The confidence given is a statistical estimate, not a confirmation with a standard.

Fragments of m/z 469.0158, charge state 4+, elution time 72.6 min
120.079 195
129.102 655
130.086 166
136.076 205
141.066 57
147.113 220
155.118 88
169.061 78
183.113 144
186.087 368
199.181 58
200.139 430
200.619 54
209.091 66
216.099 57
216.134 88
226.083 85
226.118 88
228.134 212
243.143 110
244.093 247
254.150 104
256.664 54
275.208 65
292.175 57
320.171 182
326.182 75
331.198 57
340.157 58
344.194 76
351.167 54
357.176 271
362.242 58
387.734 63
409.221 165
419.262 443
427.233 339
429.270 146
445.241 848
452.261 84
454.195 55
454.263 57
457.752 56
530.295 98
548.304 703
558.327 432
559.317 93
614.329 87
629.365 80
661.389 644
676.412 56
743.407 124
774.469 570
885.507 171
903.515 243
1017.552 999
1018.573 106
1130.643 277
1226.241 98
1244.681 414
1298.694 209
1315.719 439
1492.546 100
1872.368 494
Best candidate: NKTTIANINELIEGSKK (confident)
Mods: none
Chemical formula: C80H141N23O28
Calculated mass: 1872.0316 Da
Precursor mass error: +1.3 ppm
Share of listed intensity explained: 79%
Source protein: Merozoite surface protein 1 (MSP1, Q8I0U8)
Position in protein: 260-276
Taxon: Plasmodium falciparum
Residues the ladder does not order: N1-K2
Fragment assignments: y9 1017.552 | b4 445.241 | y5 548.304 | y1-H2O 129.102 | y6 661.389 | y7 774.469 | y4 419.262 | y12 1315.719 | b5 558.327 | internal NI-CO 200.139 | y11 1244.681 | internal AN 186.087 | b4-H2O 427.233 | y10 1130.643 | internal INE 357.176 | internal NE 244.093 | y8 903.515 | y1 147.113 | internal NI 228.134 | y12-NH3 1298.694 | y8-H2O 885.507 | y1-NH3 130.086 | b7 743.407 | b2 243.143 | y5-H2O 530.295 | internal SK 216.134 | b2-NH3 226.118 | y11-NH3 2+ 614.329 | internal NE-H2O 226.083 | y8 2+ 452.261 | b6 629.365 | b3 344.194 | b3-H2O 326.182 | y2 275.208 | y7 2+ 387.734 | y3 362.242 | y6 2+ 331.198 | internal NE-CO 216.099

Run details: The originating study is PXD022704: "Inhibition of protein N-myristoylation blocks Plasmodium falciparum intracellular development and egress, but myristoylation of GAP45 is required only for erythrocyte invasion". organism=Plasmodium falciparum 3D7. The study tests how inhibiting N-myristoyltransferase with IMP-1002 during schizogony affects protein myristoylation in synchronized blood-stage Plasmodium falciparum. Parasites were metabolically labelled with the myristic acid analogue YnMyr for 11 hours (34 to 45 hours post-invasion) in the presence of IMP-1002 or DMSO. Labelled proteins were click-tagged, enriched on neutravidin and quantified label-free, with 3 biological replicates each injected 3 times. Experimental condition: strain: 3D7; material: schizont-stage parasites (saponin-lysed infected erythrocytes); treatment: vehicle (DMSO); time: 11 hours labelling, 34 to 45 hours post-invasion; medium: RPMI 1640 with Albumax II; extract: YnMyr-labelled proteins, neutravidin enriched. The digestion used trypsin. Recorded on Q Exactive.